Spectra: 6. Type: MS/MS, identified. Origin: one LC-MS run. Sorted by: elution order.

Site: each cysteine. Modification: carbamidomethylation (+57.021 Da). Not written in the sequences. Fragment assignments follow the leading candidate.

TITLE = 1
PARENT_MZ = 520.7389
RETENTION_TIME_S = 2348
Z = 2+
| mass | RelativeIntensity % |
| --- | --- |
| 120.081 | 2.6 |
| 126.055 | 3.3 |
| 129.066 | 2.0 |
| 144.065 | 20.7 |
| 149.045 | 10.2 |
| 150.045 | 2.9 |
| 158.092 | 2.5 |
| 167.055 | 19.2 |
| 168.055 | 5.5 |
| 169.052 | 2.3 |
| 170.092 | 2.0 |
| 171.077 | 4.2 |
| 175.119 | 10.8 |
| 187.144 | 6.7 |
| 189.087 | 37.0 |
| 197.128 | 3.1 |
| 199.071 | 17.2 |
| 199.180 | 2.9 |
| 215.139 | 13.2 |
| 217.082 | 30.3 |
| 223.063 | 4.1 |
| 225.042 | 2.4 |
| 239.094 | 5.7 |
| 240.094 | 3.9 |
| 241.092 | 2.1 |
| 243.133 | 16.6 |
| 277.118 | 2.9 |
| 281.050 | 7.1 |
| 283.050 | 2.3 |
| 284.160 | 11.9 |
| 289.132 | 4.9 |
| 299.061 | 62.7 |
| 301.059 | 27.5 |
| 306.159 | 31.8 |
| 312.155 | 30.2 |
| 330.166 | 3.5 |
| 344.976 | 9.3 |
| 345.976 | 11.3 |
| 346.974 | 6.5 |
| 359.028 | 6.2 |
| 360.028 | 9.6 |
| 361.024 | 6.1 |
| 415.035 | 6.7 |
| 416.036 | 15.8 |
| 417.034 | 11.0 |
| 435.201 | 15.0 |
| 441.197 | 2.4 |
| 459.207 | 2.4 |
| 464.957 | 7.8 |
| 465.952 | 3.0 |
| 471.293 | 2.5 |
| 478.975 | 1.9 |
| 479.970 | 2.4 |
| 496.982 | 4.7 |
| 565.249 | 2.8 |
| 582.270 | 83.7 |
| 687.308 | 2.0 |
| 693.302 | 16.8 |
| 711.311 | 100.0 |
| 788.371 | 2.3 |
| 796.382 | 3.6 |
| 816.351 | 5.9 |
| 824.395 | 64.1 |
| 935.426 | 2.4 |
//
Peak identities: 120.081 immonium F, 158.092 y1-NH3, 175.119 y1, 187.144 internal TL-CO, 189.087 a2, 197.128 internal TL-H2O, 199.071 b2-H2O, 215.139 internal TL, 217.082 b2, 243.133 internal LE, 277.118 internal EF, 289.132 y2-NH3, 306.159 y2, 312.155 b3-H2O, 330.166 b3, 435.201 y3, 441.197 b4-H2O, 459.207 b4, 582.270 y4, 693.302 y5-H2O, 711.311 y5, 824.395 y6
Peptide: DTLEFEMR (very high, 99%)
Mods: none
Theoretical neutral mass: 1039.4644 Da
Residues whose order the peaks leave open: D1-T2

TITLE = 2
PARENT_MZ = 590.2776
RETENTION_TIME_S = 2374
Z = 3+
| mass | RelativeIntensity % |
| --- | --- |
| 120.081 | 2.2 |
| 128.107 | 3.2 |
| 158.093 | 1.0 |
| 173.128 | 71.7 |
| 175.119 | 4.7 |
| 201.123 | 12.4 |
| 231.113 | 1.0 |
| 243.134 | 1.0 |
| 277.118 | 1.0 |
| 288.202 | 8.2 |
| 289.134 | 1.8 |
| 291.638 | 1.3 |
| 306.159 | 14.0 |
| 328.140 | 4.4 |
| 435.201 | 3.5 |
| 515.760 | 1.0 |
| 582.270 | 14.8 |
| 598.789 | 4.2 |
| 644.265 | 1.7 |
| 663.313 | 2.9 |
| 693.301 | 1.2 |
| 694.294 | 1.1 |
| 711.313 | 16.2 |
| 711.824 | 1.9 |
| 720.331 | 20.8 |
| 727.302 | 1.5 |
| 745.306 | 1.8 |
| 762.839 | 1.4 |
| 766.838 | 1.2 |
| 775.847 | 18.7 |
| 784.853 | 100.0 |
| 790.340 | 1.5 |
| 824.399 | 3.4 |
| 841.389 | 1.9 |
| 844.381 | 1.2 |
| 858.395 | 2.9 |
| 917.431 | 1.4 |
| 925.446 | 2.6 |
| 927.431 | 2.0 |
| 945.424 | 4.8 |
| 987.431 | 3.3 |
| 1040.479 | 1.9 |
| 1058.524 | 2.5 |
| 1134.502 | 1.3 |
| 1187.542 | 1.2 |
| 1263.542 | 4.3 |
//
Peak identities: 120.081 immonium F, 158.093 y1-NH3, 173.128 a2, 175.119 y1, 201.123 b2, 243.134 internal IE, 277.118 internal EF, 289.134 y2-NH3, 291.638 y4 2+, 306.159 y2, 435.201 y3, 582.270 y4, 598.789 y9 2+, 663.313 y10 2+, 693.301 y5-H2O, 711.313 y5, 711.824 y11-NH3 2+, 720.331 y11 2+, 775.847 y12-H2O 2+, 784.853 y12 2+, 824.399 y6, 841.389 y13 2+, 844.381 b7, 917.431 a8, 925.446 y7, 945.424 b8, 1040.479 y8, 1187.542 b10
Peptide: SIENERDTLEFEMR (very high, 99%)
Mods: none
Theoretical neutral mass: 1767.8098 Da
Residues whose order the peaks leave open: none

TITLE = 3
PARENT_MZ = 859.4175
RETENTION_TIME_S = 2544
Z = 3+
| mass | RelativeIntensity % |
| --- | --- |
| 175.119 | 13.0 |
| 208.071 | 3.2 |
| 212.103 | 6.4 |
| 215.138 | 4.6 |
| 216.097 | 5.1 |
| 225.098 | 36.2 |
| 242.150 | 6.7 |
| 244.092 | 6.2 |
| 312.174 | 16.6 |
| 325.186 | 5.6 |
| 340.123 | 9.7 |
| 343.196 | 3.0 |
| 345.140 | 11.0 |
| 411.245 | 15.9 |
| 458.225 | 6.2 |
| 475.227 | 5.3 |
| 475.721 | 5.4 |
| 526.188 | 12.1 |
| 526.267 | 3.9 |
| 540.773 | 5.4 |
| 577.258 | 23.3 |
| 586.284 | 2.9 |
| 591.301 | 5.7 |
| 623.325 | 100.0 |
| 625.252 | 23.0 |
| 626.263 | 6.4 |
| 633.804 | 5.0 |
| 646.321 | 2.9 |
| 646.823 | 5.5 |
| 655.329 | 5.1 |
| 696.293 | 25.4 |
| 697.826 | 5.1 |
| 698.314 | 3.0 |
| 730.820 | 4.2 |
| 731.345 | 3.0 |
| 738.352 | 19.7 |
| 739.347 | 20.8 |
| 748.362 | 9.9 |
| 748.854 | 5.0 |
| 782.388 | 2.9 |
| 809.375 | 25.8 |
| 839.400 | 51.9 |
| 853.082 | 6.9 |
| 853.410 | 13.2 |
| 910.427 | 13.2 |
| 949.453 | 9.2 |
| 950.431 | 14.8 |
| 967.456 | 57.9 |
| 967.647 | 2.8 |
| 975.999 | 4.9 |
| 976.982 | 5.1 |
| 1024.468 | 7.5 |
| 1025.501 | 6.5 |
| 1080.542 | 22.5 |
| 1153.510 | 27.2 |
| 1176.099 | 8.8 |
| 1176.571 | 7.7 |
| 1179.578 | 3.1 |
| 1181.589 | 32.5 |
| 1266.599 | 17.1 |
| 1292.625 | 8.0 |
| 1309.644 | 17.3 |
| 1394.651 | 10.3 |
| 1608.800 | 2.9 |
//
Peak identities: 175.119 y1, 215.138 internal LT, 216.097 internal TN, 225.098 b2, 242.150 internal LQ, 244.092 internal NE, 312.174 y2, 325.186 internal LQT-H2O, 340.123 b3, 343.196 internal LQT, 345.140 internal TNE, 411.245 y3, 458.225 internal LTNE, 475.227 y8-H2O 2+, 475.721 y8-NH3 2+, 526.188 b5, 526.267 y4, 540.773 y9 2+, 577.258 b11 2+, 591.301 y10 2+, 623.325 y5, 625.252 b6, 633.804 b12 2+, 646.321 y11-H2O 2+, 646.823 y11-NH3 2+, 655.329 y11 2+, 696.293 b7, 697.826 b13 2+, 738.352 y6, 739.347 b14-H2O 2+, 748.362 b14 2+, 809.375 b8, 839.400 y7, 853.082 parent-H2O 3+, 853.410 parent-NH3 3+, 910.427 b9, 949.453 y8-H2O, 950.431 y8-NH3, 967.456 y8, 975.999 y17 2+, 1024.468 b10, 1025.501 b19 2+, 1080.542 y9, 1153.510 b11, 1181.589 y10, 1266.599 b12, 1292.625 y11-NH3, 1309.644 y11, 1394.651 b13, 1608.800 b15
Peptide: SHDGEVALTNELQTLQTDPDVHR via the M+1 peak (high, 90%)
Mods: none
Theoretical neutral mass: 2574.2310 Da
Residues whose order the peaks leave open: S1-H2, G4-E5

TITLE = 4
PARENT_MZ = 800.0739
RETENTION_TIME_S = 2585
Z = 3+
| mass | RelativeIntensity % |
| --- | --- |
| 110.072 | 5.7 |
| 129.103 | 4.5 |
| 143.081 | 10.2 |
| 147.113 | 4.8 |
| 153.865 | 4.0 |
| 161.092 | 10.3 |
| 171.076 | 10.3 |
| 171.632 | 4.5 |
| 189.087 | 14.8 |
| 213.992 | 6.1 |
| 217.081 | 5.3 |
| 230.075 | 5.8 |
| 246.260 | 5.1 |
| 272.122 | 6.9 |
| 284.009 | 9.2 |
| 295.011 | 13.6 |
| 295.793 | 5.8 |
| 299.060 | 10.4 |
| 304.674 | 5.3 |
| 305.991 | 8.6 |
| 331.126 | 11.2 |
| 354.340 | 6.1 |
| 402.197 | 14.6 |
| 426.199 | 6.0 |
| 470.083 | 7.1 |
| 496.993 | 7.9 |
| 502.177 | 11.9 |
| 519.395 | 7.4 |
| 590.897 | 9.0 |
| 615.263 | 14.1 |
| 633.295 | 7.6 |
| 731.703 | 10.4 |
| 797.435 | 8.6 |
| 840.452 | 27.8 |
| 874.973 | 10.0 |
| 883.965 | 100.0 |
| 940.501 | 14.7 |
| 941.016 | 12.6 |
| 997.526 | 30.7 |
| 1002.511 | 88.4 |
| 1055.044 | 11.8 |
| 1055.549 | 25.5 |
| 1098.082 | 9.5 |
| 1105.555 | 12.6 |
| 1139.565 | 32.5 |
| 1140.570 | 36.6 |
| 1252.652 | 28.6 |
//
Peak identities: 110.072 immonium H, 129.103 y1-H2O, 147.113 y1, 161.092 a2, 171.076 b2-H2O, 189.087 b2, 217.081 internal TD, 230.075 internal DN, 272.122 b3-H2O, 331.126 internal TDN, 402.197 internal NLSS, 502.177 b5-NH3, 615.263 b6-NH3, 840.452 y15 2+, 883.965 y16 2+, 940.501 y17 2+, 997.526 y18 2+, 1002.511 y9, 1055.044 y19 2+, 1055.549 y19 2+ isotope, 1105.555 y20 2+, 1139.565 y10, 1140.570 y21-NH3 2+, 1252.652 y11
Peptide: TSTDNLSSNIIIHPSENSDILK (high, 90%)
Mods: none
Theoretical neutral mass: 2397.2023 Da
Residues whose order the peaks leave open: T1-S2, S8-I11, P14-L21

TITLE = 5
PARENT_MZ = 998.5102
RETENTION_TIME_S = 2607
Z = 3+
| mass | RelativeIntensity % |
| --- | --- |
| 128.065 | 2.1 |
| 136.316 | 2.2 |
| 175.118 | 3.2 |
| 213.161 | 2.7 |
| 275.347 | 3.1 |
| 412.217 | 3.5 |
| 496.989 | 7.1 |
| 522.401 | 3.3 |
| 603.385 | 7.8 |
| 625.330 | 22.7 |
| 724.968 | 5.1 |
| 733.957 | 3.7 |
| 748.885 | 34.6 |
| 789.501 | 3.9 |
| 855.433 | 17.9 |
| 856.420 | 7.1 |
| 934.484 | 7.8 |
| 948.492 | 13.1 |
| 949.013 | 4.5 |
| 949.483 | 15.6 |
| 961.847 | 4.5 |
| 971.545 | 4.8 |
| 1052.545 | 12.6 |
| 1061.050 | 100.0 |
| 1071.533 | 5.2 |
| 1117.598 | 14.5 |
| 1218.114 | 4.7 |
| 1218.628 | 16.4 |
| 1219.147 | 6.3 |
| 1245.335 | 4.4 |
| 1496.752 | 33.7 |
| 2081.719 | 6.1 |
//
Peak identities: 175.118 y1, 412.217 internal NSLP, 603.385 y5, 625.330 internal PQSVNV, 748.885 y13 2+, 855.433 y15 2+, 856.420 b9-NH3, 934.484 y8, 948.492 y17 2+, 1052.545 y19-NH3 2+, 1061.050 y19 2+, 1071.533 y9, 1117.598 y20 2+, 1218.114 y22 2+, 1496.752 y13
Peptide: LSGDSVNSLPQSVNVPSQIHSEDTLTLR (high, 90%)
Mods: none
Theoretical neutral mass: 2992.5102 Da
Residues whose order the peaks leave open: L1-V6, N7-S8, P10-Q11, S12-V13, N14-V15, P16-I19, S21-D23, T24-L27

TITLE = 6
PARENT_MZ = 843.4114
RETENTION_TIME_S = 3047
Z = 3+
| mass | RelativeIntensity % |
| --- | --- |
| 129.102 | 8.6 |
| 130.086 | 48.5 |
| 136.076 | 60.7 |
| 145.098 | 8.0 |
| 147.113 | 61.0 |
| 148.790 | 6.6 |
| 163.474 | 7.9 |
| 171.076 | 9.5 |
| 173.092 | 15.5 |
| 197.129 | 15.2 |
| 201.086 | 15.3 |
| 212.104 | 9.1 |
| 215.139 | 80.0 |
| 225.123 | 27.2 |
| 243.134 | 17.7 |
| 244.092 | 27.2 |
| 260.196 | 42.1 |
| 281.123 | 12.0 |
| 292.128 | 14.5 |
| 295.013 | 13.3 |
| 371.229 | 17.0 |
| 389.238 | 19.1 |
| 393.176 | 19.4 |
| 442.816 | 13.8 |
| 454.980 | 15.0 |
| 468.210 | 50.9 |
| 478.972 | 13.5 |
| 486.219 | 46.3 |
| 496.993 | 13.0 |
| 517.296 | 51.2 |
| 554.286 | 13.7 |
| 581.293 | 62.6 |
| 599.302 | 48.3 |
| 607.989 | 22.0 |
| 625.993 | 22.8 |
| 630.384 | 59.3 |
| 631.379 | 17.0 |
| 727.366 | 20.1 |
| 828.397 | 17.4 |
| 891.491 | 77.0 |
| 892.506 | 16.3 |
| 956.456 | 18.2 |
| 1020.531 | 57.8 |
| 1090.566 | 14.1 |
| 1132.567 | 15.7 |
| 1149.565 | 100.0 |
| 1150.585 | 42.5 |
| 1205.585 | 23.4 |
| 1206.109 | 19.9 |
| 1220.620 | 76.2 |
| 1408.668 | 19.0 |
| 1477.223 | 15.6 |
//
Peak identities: 129.102 y1-H2O, 130.086 y1-NH3, 136.076 immonium Y, 145.098 internal TA-CO, 147.113 y1, 173.092 internal TA, 201.086 internal AE, 215.139 a2, 225.123 b2-H2O, 243.134 b2, 244.092 internal EN, 260.196 y2, 292.128 internal YQ, 371.229 y3-H2O, 389.238 y3, 393.176 internal QTY, 468.210 b4-H2O, 486.219 b4, 517.296 y4, 581.293 b5-H2O, 599.302 b5, 630.384 y5, 727.366 b6, 828.397 b7, 891.491 y7, 956.456 y16-NH3 2+, 1020.531 y8, 1149.565 y9, 1220.620 y10
Peptide: EIENIQTYQSTAEENFLQEIK via the M+1 peak (high, 90%)
Mods: none
Theoretical neutral mass: 2526.2126 Da
Residues whose order the peaks leave open: E1-I2, E3-N4, Y8-T11, N15-F16

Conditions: Sample organism: Homo sapiens. The digesting enzyme was trypsin. Fragmentation technique: HCD.